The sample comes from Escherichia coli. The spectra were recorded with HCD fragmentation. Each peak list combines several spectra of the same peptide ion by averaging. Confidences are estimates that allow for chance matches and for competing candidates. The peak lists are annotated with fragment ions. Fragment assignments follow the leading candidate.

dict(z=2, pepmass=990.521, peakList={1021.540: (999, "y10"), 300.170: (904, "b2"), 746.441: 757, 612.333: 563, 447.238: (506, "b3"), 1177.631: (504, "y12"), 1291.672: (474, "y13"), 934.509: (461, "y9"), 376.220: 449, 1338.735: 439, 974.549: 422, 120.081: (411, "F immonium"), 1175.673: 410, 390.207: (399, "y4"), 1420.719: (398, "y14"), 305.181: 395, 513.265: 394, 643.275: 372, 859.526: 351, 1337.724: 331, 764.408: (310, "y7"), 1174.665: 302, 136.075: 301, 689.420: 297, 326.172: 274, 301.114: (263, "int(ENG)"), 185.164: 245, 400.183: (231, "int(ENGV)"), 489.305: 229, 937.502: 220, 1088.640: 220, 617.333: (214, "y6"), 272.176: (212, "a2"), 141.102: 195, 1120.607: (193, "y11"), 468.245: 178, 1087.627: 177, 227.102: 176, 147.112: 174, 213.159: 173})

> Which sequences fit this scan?
LWFLENGVSGIFNLGTGR
Probability: 0.99
Other possibilities: n/a

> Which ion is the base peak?
m/z 1021.540 represents y10, namely the last 10 residues (SGIFNLGTGR), charge 1+.

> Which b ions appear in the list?
b2 and b3.